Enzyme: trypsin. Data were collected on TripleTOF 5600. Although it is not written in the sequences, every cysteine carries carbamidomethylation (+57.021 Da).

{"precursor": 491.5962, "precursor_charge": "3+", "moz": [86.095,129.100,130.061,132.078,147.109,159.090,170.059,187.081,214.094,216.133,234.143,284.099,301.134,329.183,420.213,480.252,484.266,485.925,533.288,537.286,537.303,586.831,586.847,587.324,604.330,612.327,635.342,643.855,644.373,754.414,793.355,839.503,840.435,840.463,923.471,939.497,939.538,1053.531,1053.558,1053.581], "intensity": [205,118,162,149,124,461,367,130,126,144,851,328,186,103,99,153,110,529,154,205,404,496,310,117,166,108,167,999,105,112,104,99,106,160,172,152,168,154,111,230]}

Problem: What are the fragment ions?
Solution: 234.143: y2 +SK | 420.213: y4 +AD | 533.288: y5 +L | 537.303: y10^2+ | 586.831: y11^2+ +V | 643.855: y12^2+ +N | 301.134: b2 +WN | 1053.581: b9 | 129.100: y1-H2O | 216.133: y2-H2O | 635.342: y12-NH3^2+ | 284.099: b2-NH3 | 923.471: b8-NH3 | 485.925: p-NH3^3+ | 86.095: immonium L/I | 159.090: immonium W

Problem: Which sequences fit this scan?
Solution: WNVSRPSLLADSK (prob. 0.99)

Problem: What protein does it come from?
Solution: Pre-mRNA-processing-splicing factor 8 (PRPF8, Q6P2Q9), residues 1637 to 1649.